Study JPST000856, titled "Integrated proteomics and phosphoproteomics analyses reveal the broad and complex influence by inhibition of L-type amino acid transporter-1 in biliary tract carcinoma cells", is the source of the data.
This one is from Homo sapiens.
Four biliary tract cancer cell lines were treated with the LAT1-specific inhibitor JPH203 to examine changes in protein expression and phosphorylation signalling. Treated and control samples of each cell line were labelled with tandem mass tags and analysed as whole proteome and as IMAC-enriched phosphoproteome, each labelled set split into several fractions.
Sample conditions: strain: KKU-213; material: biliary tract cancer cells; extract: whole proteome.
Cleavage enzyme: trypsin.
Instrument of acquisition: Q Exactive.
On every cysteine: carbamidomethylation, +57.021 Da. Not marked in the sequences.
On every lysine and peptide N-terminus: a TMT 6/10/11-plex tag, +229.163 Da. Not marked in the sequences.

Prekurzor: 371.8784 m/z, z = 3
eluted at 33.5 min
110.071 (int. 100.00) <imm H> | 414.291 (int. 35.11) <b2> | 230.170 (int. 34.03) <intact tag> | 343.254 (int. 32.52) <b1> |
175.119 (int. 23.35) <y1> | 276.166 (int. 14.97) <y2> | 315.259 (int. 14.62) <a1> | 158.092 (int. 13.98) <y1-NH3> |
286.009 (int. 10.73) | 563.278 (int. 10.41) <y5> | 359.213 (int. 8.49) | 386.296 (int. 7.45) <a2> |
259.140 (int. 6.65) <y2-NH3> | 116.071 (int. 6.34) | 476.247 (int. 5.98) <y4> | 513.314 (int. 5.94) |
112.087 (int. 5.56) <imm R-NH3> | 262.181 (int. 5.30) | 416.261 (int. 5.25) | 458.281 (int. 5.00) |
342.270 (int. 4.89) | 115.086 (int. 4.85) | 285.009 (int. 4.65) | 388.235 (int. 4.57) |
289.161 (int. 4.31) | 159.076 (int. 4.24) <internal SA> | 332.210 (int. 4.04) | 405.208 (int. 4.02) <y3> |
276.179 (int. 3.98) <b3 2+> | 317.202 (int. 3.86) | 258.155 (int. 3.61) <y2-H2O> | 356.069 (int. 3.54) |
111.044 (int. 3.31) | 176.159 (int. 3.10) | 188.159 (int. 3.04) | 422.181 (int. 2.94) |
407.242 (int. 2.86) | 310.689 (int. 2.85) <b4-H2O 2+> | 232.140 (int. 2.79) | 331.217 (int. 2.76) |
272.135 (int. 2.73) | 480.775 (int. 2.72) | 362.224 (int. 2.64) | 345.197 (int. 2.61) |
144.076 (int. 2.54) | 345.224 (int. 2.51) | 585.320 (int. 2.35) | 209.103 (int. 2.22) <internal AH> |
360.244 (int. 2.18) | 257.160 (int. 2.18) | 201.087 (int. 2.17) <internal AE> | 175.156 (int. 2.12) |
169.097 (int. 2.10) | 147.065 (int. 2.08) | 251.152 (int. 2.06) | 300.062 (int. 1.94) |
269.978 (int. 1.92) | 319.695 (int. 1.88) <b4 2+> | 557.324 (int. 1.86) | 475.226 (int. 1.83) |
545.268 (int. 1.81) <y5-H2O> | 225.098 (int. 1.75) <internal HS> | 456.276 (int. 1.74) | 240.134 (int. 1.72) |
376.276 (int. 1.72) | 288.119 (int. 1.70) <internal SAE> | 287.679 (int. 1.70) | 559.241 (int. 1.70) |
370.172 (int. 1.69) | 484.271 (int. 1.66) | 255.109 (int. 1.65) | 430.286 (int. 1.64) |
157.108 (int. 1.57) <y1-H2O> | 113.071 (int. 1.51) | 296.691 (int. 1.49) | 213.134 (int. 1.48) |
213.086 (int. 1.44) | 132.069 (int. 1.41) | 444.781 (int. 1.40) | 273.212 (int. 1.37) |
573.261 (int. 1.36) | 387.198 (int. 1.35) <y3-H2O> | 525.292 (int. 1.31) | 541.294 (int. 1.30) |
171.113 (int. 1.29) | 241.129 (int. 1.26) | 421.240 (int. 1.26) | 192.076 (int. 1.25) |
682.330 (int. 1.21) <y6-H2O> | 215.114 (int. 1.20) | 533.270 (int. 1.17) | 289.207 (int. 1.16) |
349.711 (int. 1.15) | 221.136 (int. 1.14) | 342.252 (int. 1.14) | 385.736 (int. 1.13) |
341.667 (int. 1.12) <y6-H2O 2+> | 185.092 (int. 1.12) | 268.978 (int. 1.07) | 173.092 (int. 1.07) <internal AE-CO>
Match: IAHSAETR
Certainty: near certain, 99%
Other contenders: none in contention
Mods: only the fixed ones
Calculated mass: 1112.6141 Da
Precursor error: -0.7 ppm
Bonds covered: 7 of 7
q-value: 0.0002
From protein: Tudor and KH domain-containing protein (TDRKH, Q9Y2W6)
Residues: 204-211
Protein's organism: Homo sapiens
Order not fixed by the main ion series: none